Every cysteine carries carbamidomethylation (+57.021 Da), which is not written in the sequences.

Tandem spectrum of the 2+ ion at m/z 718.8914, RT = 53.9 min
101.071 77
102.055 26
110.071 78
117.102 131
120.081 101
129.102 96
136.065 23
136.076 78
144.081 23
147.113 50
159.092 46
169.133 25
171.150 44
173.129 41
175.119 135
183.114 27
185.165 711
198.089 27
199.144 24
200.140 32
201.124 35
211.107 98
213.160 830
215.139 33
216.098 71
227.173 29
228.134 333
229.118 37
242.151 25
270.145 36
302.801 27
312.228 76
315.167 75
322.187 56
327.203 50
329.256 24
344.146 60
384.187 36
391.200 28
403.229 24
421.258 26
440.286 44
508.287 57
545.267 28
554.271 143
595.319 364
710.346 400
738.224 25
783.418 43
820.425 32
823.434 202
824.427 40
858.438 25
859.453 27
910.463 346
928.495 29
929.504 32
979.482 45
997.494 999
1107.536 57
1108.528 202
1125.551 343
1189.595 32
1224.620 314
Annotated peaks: [(175.12, "y1 +R"), (322.19, "y2 +F"), (421.26, "y3 +V"), (508.29, "y4 +S"), (595.32, "y5 +S"), (710.35, "y6 +D"), (823.43, "y7 +I"), (910.46, "y8 +S"), (997.49, "y9 +S"), (1125.55, "y10 +Q"), (1224.62, "y11 +V"), (213.16, "b2 +LV"), (312.23, "b3 +V"), (440.29, "b4 +Q"), (979.48, "y9-H2O"), (1107.54, "y10-H2O"), (1108.53, "y10-NH3"), (554.27, "y10-H2O++"), (185.17, "a2"), (171.15, "internal-VV-CO"), (173.13, "internal-SI-CO"), (183.11, "internal-SI-H2O"), (198.09, "internal-QS-H2O"), (199.14, "internal-VV"), (200.14, "internal-VQ-CO"), (201.12, "internal-SI"), (216.10, "internal-QS"), (228.13, "internal-VQ"), (229.12, "internal-ID"), (315.17, "internal-VQS"), (327.20, "internal-VVQ"), (101.07, "Q immonium"), (120.08, "F immonium")]
Call: LVVQSSIDSSVFR
Reliability: 99%
Molecular formula: C63H105N17O21
Theoretical neutral mass: 1435.7671 Da
Cleavages seen: 11 of 12
Precursor neutral mass: 1435.768 Da
Residues the ladder does not order: L1-V2

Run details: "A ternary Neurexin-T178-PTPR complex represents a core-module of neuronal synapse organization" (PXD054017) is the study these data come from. The study covers Mus musculus and Rattus norvegicus. enzyme=trypsin.